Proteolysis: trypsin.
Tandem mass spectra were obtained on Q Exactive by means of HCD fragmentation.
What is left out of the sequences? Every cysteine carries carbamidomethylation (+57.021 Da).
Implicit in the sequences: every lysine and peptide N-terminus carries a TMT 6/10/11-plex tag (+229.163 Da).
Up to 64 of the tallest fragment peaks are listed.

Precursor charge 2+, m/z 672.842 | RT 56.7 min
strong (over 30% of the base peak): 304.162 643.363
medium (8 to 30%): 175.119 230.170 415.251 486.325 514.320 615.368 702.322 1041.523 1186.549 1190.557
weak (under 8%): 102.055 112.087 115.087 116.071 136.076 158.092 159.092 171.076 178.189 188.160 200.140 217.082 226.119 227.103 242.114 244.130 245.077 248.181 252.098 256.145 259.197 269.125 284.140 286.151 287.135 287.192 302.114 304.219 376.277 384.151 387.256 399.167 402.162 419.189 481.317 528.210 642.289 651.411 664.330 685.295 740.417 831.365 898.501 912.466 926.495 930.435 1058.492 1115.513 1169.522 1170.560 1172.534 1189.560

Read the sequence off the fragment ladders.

Precursor (2+) at m/z 672.842: neutral mass 1343.669 Da.

We read the y series from the C-terminus, starting from water plus a proton (19.018):
y1 175.119: +156.101 = R
y2 304.162: +129.043 = E
y3 419.189: +115.027 = D
y5 702.322: +283.133 = a gap that may be P + W (this step gives no order)
y6 831.365: +129.043 = E
y7 930.435: +99.070 = V
y8 1058.492: +128.057 = Q
Remaining mass between the last y ion and MH+: 286.18 = G with the terminal +229.16

For the b series, read from the N-terminus and start from a proton (1.007):
b1 287.192: +286.185 = G with the terminal +229.16
b2 415.251: +128.059 = Q
b3 514.320: +99.069 = V
b4 643.363: +129.043 = E
b5 740.417: +97.054 = P
b6 926.495: +186.078 = W
b7 1041.523: +115.028 = D
b8 1170.560: +129.037 = E
Interval from the last b ion to the full peptide (MH+ less H2O): 156.11 = R

GQVEPWDER matches; calculated mass 1343.667 Da.

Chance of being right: 99%
Fragment matches: 175.119 y1 | 304.162 y2 | 419.189 y3 | 702.322 y5 | 831.365 y6 | 930.435 y7 | 1058.492 y8 | 287.192 b1 | 415.251 b2 | 514.320 b3 | 643.363 b4 | 740.417 b5 | 926.495 b6 | 1041.523 b7 | 1170.560 b8 | 158.092 y1-NH3 | 286.151 y2-H2O | 287.135 y2-NH3 | 402.162 y3-NH3 | 685.295 y5-NH3 | 259.197 a1 | 387.256 a2 | 486.325 a3 | 615.368 a4 | 898.501 a6 | 664.330 precursor-NH3++ | 217.082 internal DE-CO | 227.103 internal EP | 245.077 internal DE | 256.145 internal PW-CO | 284.140 internal PW | 302.114 internal WD | 399.167 internal PWD | 528.210 internal EPWD | 102.055 imm E | 112.087 imm R-NH3 | 159.092 imm W | 230.170 cleaved tag